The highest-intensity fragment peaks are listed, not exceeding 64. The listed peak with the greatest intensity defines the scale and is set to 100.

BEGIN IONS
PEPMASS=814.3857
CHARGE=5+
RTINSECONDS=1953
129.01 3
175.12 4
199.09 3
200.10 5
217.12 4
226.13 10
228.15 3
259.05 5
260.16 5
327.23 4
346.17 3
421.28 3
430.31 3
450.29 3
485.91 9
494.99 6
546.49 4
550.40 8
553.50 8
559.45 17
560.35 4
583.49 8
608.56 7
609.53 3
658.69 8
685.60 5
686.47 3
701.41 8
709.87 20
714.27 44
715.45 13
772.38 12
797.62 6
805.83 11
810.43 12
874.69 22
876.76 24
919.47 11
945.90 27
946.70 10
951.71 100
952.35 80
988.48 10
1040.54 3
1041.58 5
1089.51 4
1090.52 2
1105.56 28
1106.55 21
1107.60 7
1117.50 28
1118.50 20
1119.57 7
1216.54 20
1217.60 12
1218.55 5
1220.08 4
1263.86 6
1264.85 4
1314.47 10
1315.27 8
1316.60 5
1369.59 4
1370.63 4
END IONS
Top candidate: TDRAGAEASEEVPQTSLSSARPGTPSDHQPQEATQFER
Reliability: 0.99
Mods: none
Calculated monoisotopic mass: 4066.8853 Da
Share of listed intensity explained: 50%
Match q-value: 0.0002
Species: Mus musculus
Observed mass: 4066.892 Da
Residues whose order the peaks leave open: T1-D2, R3-E7, L17-Q29, P30-Q35, F36-E37
Ions assigned:
* 175.12 = y1+
* 226.13 = y3++
* 1105.56 = y9+
* 553.50 = y9++
* 1220.08 = y22++
* 1263.86 = y23++
* 1314.47 = y24++
* 876.76 = y24+++
* 919.47 = y25+++
* 951.71 = y26+++
* 217.12 = b2+
* 701.41 = b7+
* 772.38 = b8+
* 430.31 = b9++
* 988.48 = b10+
* 1117.50 = b11+
* 559.45 = b11++
* 1216.54 = b12+
* 199.09 = b2-H2O+
* 485.91 = b10-H2O++
* 550.40 = b11-H2O++
* 1089.51 = a11+
* 1106.55 = y9+ isotope
* 1118.50 = b11+ isotope
* 1217.60 = b12+ isotope

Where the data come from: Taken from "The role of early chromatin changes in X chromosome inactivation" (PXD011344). Organism: Mus musculus. Experimental condition: strain: TX1072 female embryonic stem cell line or derived clone; material: embryonic stem cell nuclear extract; extract: anti-FLAG immunoprecipitation, on-bead digest. Digestion protease: trypsin. Mass spectrometer Orbitrap Fusion, fragmentation HCD. Fragment masses are of low resolution, good to about 0.5 m/z.